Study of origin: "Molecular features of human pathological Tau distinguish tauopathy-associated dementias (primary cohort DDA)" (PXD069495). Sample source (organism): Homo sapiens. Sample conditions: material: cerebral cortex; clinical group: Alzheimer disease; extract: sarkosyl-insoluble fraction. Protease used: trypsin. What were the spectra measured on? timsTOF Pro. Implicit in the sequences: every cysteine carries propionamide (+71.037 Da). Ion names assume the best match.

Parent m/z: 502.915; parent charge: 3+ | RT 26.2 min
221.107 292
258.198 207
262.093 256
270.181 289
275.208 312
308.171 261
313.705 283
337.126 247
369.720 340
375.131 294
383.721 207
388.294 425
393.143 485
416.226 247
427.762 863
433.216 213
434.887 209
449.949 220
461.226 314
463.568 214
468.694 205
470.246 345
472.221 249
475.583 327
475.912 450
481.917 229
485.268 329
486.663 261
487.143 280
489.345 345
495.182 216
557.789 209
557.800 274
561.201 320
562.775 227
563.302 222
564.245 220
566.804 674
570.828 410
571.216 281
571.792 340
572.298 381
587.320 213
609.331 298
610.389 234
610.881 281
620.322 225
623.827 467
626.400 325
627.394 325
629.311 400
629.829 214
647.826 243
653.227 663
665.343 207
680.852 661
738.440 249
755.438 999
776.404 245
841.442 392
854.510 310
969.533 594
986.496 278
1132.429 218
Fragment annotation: y2 at 275.208, y5++ at 313.705, b3 at 375.131, y3 at 388.294, int(NYD) at 393.143, y7++ at 427.762, y8++ at 485.268, y4 at 489.345, y9-H2O++ at 557.800, y9++ at 566.804, y10++ at 623.827, y5 at 626.400, b5 at 653.227, y11-H2O++ at 665.343, y6 at 755.438, y7 at 854.510, y8 at 969.533
Candidate sequences:
1. [Formyl]-MTNYDVEHTIKK - 0.70
2. MT[Formyl]NYDVEHTIKK - 0.15
Protein: Annexin A6 (ANXA6, P08133) | Location: 569-580 | Neutral mass: 1505.723 Da